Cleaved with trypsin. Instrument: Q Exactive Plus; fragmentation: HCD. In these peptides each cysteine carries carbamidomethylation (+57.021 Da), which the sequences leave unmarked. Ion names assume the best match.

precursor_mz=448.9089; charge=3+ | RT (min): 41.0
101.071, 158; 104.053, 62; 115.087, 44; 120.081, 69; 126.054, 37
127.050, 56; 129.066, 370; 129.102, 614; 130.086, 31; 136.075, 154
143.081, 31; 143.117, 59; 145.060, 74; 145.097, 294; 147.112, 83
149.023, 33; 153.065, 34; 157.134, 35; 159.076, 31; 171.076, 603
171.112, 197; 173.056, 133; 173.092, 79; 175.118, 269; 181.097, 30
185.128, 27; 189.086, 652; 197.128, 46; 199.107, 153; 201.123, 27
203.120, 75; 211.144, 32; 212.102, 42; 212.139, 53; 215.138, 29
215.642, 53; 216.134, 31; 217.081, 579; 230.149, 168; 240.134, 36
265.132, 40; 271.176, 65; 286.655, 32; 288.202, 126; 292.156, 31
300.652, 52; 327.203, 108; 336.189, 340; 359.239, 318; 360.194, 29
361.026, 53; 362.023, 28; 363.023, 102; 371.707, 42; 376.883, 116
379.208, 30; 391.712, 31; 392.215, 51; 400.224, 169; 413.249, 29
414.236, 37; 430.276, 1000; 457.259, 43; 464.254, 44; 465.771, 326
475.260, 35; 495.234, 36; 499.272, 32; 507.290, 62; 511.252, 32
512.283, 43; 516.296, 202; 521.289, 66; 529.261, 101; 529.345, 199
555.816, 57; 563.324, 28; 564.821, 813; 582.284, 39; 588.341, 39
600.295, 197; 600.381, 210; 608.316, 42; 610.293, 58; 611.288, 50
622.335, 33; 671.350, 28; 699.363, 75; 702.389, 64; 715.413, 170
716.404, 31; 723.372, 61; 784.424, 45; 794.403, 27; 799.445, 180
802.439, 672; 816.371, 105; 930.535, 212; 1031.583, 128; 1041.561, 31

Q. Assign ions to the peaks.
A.
175.118,y(1)
288.202,y(2)
359.239,y(3)
430.276,y(4)
215.642,y(4)^2+
529.345,y(5)
600.381,y(6)
715.413,y(7)
802.439,y(8)
930.535,y(9)
465.771,y(9)^2+
1031.583,y(10)
516.296,y(10)^2+
564.821,y(11)^2+
376.883,y(11)^3+
622.335,y(12)^2+
217.081,b(2)
816.371,b(8)
529.261,b(11)^2+
271.176,y(2)-17
413.249,y(4)-17
784.424,y(8)-18
457.259,y(9)-17^2+
507.290,y(10)-18^2+
555.816,y(11)-18^2+
189.086,a(2)
115.087,AA-28 internal
143.081,AA internal
143.117,AV-28 internal
157.134,AL-28 internal
171.112,AV internal
181.097,PT-18 internal
185.128,AL internal
199.107,PT internal
212.139,TK-18 internal
216.134,KS internal
230.149,TK internal
327.203,PTK internal
414.236,PTKS internal
600.295,PTKSDA internal

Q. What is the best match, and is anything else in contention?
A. TDPTKSDAVAALR
Certainty: very high